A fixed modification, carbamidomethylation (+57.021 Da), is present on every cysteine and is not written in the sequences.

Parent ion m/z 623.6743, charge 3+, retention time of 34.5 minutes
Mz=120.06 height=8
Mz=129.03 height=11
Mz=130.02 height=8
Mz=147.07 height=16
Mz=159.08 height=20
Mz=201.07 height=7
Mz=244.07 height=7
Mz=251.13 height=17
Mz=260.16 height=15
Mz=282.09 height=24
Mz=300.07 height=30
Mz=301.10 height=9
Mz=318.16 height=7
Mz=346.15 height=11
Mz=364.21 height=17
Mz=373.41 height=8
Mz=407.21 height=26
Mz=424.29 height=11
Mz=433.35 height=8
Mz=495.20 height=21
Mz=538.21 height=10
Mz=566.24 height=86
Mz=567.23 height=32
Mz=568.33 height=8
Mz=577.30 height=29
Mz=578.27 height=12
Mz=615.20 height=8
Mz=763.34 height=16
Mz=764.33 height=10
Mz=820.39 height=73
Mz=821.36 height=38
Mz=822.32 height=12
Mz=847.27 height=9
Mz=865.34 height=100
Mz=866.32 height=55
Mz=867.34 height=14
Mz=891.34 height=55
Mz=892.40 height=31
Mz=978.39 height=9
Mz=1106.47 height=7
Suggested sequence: HLLMAPSDIAGWGIFLK
Reliability: secure
Mods: none
Molecular formula: C89H137N21O21S
Matched intensity: 84%
Protein: Histone-lysine N-methyltransferase E(z) (E(z), P42124)
Residues: 627-643
Stretches of unproven order: H1-L2, P6-D8, G13-I14
Fragment matches:
  120.06 imm. F
  129.03 y1-H2O
  147.07 y1
  159.08 imm. W
  251.13 b2
  260.16 y2
  346.15 b3-H2O
  364.21 b3
  407.21 y3
  424.29 b8-H2O^2
  433.35 b8^2
  495.20 b4
  538.21 a5
  566.24 b5
  567.23 b5 iso1
  577.30 y5
  578.27 y5 iso1
  763.34 y6
  764.33 y6 iso1
  820.39 y7
  821.36 y7 iso1
  847.27 b8-H2O
  865.34 b8
  866.32 b8 iso1
  891.34 y8
  892.40 y8 iso1
  978.39 b9
  1106.47 b11

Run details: The study covers Drosophila melanogaster and Homo sapiens. The protein sample was treated with trypsin for digestion. Spectra from Orbitrap Fusion. Low-resolution MS/MS; allow 0.5 m/z on fragment masses.